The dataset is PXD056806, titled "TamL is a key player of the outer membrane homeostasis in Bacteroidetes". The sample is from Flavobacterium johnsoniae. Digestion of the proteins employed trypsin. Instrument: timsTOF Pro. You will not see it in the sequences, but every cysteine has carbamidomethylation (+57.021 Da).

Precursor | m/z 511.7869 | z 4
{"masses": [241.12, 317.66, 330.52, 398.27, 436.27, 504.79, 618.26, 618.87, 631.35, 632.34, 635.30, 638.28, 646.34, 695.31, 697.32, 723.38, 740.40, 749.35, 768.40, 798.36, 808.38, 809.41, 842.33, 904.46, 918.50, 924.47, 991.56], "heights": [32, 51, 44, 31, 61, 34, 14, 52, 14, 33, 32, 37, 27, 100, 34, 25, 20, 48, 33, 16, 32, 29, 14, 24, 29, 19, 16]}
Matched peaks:
618.87,b11^2+
638.28,y5
695.31,y6
808.38,y7
904.46,y8-NH3
Best candidate: KKPQEGDKIVILGGENYR
Match confidence: 0.60